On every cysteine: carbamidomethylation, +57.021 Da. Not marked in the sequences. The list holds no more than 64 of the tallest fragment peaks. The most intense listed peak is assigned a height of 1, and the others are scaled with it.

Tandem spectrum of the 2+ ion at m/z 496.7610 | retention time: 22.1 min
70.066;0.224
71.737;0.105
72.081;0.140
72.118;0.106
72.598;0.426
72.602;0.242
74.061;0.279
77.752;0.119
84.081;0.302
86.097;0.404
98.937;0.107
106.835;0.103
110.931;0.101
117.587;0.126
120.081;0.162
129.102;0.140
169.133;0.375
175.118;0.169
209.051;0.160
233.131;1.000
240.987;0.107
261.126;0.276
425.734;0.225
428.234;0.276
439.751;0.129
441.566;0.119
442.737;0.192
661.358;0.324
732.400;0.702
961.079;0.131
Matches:
1) M[Oxidation]IAGTGLASR | 0.90
Modified residues: oxidation on M1
Precursor mass error: -4.6 ppm
Share of listed intensity explained: 43%
Bonds covered: 3 of 9
Protein match: Pseudouridine synthase (rluB, A0A0K2G9Z3)
Precursor neutral mass: 991.507 Da
Peak labels: y1 (175.118), y7 (661.358), y8 (732.400), b2 (261.126), a2 (233.131), imm(T) (74.061), imm(L/I) (86.097)

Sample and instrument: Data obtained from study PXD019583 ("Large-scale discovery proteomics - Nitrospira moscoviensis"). The biological source of the sample is Nitrospira moscoviensis. The sample: run type: fraction series; strain: M-1; genome: NZ_CP011801.1; material: cells; medium: NOB mineral salts medium with nitrite; setting: membrane bioreactor, steady state; extract: soluble protein fraction, high pH reversed-phase fractionated; fraction: high pH fraction 5. Enzymatic digestion was performed using trypsin. Instrument: Q Exactive.